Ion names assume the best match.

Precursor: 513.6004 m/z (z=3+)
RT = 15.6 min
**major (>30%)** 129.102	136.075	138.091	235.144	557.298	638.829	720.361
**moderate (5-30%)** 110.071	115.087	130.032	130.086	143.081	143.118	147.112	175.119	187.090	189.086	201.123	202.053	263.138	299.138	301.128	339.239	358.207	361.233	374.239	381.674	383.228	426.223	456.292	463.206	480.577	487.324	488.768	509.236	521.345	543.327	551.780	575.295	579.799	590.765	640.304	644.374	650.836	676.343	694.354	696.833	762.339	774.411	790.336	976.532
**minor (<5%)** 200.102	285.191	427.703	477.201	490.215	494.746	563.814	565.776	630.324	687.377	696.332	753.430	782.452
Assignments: [(110.071, "imm H"), (129.102, "y1-H2O+"), (130.086, "y1-NH3+"), (136.075, "imm Y"), (147.112, "y1+"), (235.144, "a2+"), (263.138, "b2+"), (301.128, "internal YH"), (374.239, "y4+"), (426.223, "y11+++"), (480.577, "y12+++"), (487.324, "y5+"), (488.768, "y9++"), (490.215, "internal HH(+57.02)TG"), (557.298, "y10++"), (638.829, "y11++"), (640.304, "b11++"), (720.361, "y12++"), (782.452, "y8+"), (976.532, "y9+")]
Candidate: VYYHH(+57.02)TGHIGGIK
Est. probability: 0.85
Other possibilities: something unlisted [0.15]
PTMs: carbamidomethylation on H5; Calculated mass: 1537.7790 Da; Error: +0.2 ppm; Share of listed intensity explained: 59%; Bonds covered: 9 of 12; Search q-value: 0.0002; Residues whose order the peaks leave open: T6-H8

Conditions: Conditions of this sample: method: data-dependent acquisition. The digesting enzyme was trypsin. Method used for fragmentation: HCD.